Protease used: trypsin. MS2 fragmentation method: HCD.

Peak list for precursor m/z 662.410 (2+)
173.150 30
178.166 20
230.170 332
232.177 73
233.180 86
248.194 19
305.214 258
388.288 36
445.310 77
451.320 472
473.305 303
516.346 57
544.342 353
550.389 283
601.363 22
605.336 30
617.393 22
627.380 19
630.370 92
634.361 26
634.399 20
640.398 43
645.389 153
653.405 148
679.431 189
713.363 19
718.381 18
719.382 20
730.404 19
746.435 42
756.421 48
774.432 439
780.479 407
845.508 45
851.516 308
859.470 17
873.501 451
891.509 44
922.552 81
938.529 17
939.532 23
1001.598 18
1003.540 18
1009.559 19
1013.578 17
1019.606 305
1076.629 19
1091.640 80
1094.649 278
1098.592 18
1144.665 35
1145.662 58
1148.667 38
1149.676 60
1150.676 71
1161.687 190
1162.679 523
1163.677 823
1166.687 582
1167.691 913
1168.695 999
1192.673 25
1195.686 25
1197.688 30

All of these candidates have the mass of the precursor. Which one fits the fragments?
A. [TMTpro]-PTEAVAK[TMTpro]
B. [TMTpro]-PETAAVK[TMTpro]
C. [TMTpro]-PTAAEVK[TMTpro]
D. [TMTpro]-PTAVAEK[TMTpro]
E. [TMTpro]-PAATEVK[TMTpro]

It is E, [TMTpro]-PAATEVK[TMTpro]. Matched b and y fragment ions: 3 for A, 5 for B, 7 for C, 3 for D and 11 for E.

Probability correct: 0.99
Annotated peaks:
  451.320 y1
  550.389 y2
  679.431 y3
  780.479 y4
  851.516 y5
  922.552 y6
  473.305 b2
  544.342 b3
  645.389 b4
  774.432 b5
  873.501 b6
  627.380 b4-H2O
  756.421 b5-H2O
  445.310 a2
  516.346 a3
  617.393 a4
  746.435 a5
  845.508 a6
  653.405 prec-H2O²⁺
  305.214 whole tag